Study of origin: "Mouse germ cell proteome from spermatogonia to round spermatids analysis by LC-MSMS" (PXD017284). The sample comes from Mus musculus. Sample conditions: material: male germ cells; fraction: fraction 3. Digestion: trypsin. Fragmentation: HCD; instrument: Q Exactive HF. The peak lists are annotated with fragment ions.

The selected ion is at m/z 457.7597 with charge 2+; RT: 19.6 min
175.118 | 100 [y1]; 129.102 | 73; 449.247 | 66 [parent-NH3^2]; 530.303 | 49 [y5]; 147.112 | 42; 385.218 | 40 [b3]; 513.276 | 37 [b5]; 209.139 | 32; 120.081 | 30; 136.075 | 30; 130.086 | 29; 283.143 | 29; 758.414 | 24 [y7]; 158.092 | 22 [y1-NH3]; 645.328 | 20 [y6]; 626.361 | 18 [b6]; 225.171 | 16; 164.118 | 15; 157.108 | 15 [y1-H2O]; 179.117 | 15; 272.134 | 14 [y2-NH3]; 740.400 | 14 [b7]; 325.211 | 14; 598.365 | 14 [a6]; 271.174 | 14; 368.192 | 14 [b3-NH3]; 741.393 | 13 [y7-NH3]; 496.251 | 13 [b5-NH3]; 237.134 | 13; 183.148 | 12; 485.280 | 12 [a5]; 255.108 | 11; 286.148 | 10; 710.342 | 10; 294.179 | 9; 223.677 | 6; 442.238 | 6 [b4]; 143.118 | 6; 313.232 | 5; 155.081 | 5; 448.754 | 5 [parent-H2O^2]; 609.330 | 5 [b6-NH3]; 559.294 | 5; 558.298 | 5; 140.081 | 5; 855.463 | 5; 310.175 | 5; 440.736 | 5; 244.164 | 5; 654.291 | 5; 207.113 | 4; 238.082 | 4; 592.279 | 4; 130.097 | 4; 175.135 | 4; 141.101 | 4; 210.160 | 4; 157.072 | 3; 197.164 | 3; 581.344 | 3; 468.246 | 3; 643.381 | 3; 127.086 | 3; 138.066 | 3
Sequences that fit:
1. RLDGALNR [0.40]
2. RLDGAINR [0.40]
3. RIDQLNR [0.20]
Precursor neutral mass: 913.505 Da